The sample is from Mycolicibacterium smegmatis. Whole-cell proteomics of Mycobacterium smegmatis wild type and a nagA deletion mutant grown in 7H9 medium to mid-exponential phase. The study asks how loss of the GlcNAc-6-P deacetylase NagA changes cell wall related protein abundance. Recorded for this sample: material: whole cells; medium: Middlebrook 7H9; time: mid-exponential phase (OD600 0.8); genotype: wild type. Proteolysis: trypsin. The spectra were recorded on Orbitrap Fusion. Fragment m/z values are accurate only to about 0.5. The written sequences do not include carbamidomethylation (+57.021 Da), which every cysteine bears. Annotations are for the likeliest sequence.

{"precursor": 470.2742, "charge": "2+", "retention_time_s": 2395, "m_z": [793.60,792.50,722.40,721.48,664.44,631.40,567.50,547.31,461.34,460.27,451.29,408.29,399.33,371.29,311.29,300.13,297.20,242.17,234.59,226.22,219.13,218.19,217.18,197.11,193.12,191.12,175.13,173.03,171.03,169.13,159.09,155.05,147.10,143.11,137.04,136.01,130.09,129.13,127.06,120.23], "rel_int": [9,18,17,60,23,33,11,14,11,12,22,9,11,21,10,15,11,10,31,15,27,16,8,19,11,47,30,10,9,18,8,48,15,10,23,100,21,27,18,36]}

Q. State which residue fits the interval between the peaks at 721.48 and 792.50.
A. gap=71.02; residue=alanine (A); residue mass=71.04

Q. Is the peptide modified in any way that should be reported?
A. No, nothing to report.

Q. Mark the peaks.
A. y1 = 175.13, a2 = 191.12, b2 = 219.13, y4^2+ = 234.59, y3 = 371.29, y4-17 = 451.29, y5 = 567.50, y6 = 664.44, y7 = 721.48, y7 isotope = 722.40, y8 = 792.50, y8 isotope = 793.60

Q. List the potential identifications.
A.
#1 FAGPVPPVR: firm

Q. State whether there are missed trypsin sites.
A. It has none.

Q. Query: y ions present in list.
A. y1, y3, y4, y5, y6, y7 and y8.